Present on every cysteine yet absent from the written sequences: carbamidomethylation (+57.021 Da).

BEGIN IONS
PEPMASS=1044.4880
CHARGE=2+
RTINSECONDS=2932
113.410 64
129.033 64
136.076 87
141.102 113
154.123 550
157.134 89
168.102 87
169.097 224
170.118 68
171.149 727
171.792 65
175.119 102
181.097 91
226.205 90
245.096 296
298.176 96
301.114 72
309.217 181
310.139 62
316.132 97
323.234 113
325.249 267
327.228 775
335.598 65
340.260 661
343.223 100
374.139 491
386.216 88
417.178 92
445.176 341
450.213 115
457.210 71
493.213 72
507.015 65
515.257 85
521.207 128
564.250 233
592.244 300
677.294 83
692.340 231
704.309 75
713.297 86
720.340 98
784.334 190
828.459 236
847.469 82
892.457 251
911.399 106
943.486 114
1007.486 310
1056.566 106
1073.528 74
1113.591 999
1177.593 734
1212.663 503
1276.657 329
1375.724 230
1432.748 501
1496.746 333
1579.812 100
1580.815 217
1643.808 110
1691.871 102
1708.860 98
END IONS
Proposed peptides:
  APM(+15.99)EFGYVGIDSILEQM(+15.99)R (0.99)
Formula: C91H142N22O30S2 | Monoisotopic mass: 2086.9704 Da | Precursor error: -4.3 ppm | Share of listed intensity explained: 57% | Bonds covered: 11 of 17 | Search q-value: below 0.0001 | From protein: Septin-9 (Septin9, Q80UG5) | Residues: 270-287 | Measured neutral mass: 2086.961 Da | Residues the ladder does not order: A1-P2, G6-Y7, G9-I10, S12-I13, L14-E15, Q16-M17
Identified fragments: 136.076 immonium Y, 141.102 a2+, 169.097 b2+, 175.119 y1+, 316.132 b3+, 374.139 internal PM(+15.99)E, 386.216 y3-CH4SO+, 417.178 a4+, 445.176 b4+, 450.213 y3+, 515.257 y4-CH4SO+, 521.207 internal PM(+15.99)EF, 564.250 a5+, 592.244 b5+, 692.340 y5+, 828.459 y7-CH4SO+, 892.457 y7+, 911.399 b8+, 943.486 y8-CH4SO+, 1007.486 y8+, 1056.566 y9-CH4SO+, 1113.591 y10-CH4SO+, 1177.593 y10+, 1212.663 y11-CH4SO+, 1276.657 y11+, 1375.724 y12-CH4SO+, 1432.748 y13-CH4SO+, 1496.746 y13+, 1579.812 y14-CH4SO+, 1643.808 y14+, 1708.860 y15-CH4SO+

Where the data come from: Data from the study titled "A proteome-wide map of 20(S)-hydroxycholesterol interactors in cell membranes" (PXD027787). The sample comes from Mus musculus. Recorded for this sample: strain: NIH3T3; material: cell lysate; extract: biotinylated 20(S)-hydroxycholesterol probe pulldown. The protein sample was treated with trypsin for digestion. Fragmentation method: HCD.